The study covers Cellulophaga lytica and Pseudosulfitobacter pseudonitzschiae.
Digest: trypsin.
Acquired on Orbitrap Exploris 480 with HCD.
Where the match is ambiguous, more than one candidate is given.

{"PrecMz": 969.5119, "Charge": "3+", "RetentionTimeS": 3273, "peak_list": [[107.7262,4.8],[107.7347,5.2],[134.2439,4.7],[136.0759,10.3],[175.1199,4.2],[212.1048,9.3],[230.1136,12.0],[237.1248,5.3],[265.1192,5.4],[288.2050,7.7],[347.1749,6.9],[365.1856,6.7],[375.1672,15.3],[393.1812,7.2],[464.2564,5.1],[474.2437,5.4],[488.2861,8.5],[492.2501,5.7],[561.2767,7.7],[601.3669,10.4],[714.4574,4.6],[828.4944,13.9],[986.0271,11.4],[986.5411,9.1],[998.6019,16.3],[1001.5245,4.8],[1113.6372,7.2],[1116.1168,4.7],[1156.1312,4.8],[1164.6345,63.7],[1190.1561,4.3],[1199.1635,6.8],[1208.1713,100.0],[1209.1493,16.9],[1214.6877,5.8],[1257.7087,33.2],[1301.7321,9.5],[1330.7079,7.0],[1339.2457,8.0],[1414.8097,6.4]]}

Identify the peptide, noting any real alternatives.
{"GATYVSPFIGRLDDISTDGLNLIAEIR": "99%"}

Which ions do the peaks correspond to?
136.0759 [Imm-Y], 175.1199 [y1], 212.1048 [b3-H2O], 230.1136 [b3], 237.1248 [internal TY-CO], 265.1192 [internal TY], 288.2050 [y2], 365.1856 [a4], 375.1672 [b4-H2O], 393.1812 [b4], 464.2564 [a5], 474.2437 [b5-H2O], 488.2861 [y4], 492.2501 [b5], 561.2767 [b6-H2O], 601.3669 [y5], 714.4574 [y6], 828.4944 [y7], 986.0271 [y18²⁺], 998.6019 [y9], 1113.6372 [y10], 1116.1168 [y20²⁺], 1156.1312 [y21-NH3²⁺], 1164.6345 [y21²⁺], 1199.1635 [y22-H2O²⁺], 1208.1713 [y22²⁺], 1214.6877 [y11], 1257.7087 [y23²⁺], 1301.7321 [y12], 1330.7079 [y24-NH3²⁺], 1339.2457 [y24²⁺], 1414.8097 [y13]